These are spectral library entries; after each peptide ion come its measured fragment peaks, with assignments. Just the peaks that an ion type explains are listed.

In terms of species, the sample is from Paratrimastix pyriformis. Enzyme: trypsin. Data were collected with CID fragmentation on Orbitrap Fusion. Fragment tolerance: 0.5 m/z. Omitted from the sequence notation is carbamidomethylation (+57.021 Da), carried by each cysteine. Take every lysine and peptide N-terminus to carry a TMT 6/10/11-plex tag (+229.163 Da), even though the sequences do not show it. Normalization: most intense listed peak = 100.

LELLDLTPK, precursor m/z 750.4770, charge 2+
m/z:315.3, y:6, label:a1
m/z:343.3, y:11, label:b1
m/z:376.3, y:12, label:y1
m/z:444.3, y:4, label:a2
m/z:472.3, y:27, label:b2
m/z:473.3, y:100, label:y2
m/z:474.3, y:3, label:y2 iso1
m/z:556.3, y:3, label:y3-H2O
m/z:574.3, y:20, label:y3
m/z:585.4, y:25, label:b3
m/z:669.4, y:5, label:y4-H2O
m/z:687.4, y:59, label:y4
m/z:688.4, y:4, label:y4 iso1
m/z:698.4, y:26, label:b4
m/z:741.4, y:21, label:prec-H2O(2+)
m/z:802.5, y:26, label:y5
m/z:803.6, y:2, label:y5 iso1
m/z:813.5, y:99, label:b5
m/z:915.6, y:18, label:y6
m/z:926.6, y:31, label:b6
m/z:1009.6, y:12, label:b7-H2O
m/z:1027.6, y:42, label:b7
m/z:1157.8, y:12, label:y8
Confidence: 99%